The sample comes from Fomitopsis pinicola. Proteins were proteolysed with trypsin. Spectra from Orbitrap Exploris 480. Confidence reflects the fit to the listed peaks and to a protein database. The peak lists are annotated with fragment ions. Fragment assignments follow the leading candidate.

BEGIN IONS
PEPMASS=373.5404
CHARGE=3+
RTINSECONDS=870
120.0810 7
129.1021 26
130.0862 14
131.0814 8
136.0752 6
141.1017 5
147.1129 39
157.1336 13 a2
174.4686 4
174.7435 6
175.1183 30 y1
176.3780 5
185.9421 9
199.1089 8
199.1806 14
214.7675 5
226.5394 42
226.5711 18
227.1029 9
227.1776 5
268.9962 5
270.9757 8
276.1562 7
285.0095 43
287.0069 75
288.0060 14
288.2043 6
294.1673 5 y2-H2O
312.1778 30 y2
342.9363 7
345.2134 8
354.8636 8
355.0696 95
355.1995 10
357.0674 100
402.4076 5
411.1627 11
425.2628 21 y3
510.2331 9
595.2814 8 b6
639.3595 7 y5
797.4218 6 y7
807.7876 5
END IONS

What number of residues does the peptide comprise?
10 residues in total.

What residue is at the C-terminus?
Residue: arginine (R).

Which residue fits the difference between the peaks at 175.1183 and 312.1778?
Delta = 137.0595; match: histidine (H) (residue mass 137.0589).

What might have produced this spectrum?
ALHSADVIHR
Probability correct: 85%
Other contenders: ALHSADVLHR - 15%

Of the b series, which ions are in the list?
b6.

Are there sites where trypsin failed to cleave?
None.